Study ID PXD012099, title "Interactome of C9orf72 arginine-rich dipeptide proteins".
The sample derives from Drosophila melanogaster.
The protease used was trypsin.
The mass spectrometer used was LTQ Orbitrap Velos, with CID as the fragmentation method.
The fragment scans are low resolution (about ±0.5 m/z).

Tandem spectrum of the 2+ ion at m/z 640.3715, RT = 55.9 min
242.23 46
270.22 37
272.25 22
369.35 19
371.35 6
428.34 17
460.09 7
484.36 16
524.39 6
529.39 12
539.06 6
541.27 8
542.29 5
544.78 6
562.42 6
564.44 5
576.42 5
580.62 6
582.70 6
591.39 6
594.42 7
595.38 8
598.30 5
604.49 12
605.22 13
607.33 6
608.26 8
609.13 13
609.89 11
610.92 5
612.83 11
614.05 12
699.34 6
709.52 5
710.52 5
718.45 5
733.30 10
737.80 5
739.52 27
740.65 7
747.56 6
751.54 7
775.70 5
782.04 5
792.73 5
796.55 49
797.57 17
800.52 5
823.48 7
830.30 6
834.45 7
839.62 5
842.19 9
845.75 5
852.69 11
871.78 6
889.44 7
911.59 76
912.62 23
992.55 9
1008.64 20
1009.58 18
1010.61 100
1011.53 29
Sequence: [Carbamidomethyl]-VLVDGPLTGVPR 75% or anything else 25%
Neutral mass: 1278.728 Da
Explained peaks: a2 242.23, b2 270.22, y2 272.25, b3 369.35, y3 371.35, y4 428.34, b4 484.36, y5 529.39, b5 541.27, y11^2 562.42, y7 739.52, y7 isotope 740.65, b7 751.54, y8 796.55, y8 isotope 797.57, b8-H2O 834.45, b8 852.69, y9 911.59, y9 isotope 912.62, y10-H2O 992.55, b10 1008.64, y10 1010.61, y10 isotope 1011.53